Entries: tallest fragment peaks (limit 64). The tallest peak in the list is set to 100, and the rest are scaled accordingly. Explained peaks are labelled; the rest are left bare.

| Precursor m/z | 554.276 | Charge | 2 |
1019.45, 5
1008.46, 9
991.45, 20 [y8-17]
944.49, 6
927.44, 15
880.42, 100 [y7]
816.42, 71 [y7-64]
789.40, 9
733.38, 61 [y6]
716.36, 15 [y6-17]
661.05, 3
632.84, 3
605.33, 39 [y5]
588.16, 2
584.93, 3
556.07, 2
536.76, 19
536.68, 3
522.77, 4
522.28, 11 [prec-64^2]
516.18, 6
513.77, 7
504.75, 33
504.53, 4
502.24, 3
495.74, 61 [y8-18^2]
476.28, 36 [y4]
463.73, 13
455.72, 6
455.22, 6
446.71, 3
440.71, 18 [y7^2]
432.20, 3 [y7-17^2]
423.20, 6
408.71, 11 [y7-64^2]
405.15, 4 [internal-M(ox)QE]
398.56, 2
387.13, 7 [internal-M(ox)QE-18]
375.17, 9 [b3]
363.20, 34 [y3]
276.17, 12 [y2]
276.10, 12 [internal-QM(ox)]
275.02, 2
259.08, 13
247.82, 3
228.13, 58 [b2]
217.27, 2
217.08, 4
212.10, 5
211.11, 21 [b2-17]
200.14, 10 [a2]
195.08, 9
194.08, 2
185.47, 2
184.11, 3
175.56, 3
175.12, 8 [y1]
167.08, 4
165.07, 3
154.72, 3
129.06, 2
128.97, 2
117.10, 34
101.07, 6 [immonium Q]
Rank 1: VQM(ox)QELSTR (confidence 0.99)
Modified residues: oxidation on M3
Calculated mass: 1106.5390 Da
Explained intensity: 70%
Observed mass: 1106.537 Da

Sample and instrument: Species of origin: Homo sapiens. Protease used: trypsin. Ion dissociation was performed by HCD.